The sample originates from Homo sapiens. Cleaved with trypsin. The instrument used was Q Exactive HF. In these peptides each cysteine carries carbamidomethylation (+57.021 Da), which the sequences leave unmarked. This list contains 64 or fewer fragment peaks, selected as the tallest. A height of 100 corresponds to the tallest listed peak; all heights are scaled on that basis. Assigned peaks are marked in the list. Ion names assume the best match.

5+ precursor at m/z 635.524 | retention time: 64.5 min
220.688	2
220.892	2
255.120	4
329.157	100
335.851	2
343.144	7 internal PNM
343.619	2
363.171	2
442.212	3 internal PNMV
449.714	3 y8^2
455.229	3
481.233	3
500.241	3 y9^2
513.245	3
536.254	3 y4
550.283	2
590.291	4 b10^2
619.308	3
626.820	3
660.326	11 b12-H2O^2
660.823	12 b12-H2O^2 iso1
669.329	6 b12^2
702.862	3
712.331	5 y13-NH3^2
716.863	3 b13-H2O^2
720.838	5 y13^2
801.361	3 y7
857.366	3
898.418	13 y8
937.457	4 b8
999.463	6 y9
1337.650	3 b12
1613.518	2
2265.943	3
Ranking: {"ALSDHHIYLEGTLLK[Acetyl]PNMVTPGHACTQK": 0.90}
Modifications: acetylation on K15
Elemental formula: C139H221N39O42S2
Theoretical neutral mass: 3172.5798 Da